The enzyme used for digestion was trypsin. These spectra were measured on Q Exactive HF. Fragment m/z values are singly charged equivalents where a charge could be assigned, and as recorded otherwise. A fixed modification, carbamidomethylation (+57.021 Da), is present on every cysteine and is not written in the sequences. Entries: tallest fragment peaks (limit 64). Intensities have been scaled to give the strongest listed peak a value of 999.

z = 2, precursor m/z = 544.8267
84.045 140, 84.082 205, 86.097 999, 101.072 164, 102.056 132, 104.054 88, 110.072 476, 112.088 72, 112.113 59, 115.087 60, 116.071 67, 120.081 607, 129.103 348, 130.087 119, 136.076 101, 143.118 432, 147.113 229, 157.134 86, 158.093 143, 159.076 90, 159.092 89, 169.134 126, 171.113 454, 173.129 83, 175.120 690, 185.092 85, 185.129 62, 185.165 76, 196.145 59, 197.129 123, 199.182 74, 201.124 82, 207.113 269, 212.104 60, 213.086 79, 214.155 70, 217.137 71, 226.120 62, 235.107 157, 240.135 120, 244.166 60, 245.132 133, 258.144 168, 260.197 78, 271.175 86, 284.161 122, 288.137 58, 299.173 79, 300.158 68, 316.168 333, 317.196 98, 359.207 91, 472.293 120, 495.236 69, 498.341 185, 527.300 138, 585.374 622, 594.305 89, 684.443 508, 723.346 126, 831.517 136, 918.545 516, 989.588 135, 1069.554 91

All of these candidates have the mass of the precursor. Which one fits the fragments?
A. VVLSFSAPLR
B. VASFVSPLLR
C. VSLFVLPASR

Result: B, VASFVSPLLR. Matched fragment ions of the b and y series: 2 for A, 9 for B and 2 for C.

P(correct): 0.99
Fragment assignments: y1 at 175.120; y4 at 498.341; y5 at 585.374; y6 at 684.443; y7 at 831.517; y8 at 918.545; y9 at 989.588; b2 at 171.113; b3 at 258.144; y1-NH3 at 158.093; y2-NH3 at 271.175; b3-H2O at 240.135; a2 at 143.118; internal AS at 159.076; internal SP at 185.092; internal SF-CO at 207.113; internal SF at 235.107; internal VSP at 284.161; L/I immonium at 86.097; R-NH3 immonium at 112.088; F immonium at 120.081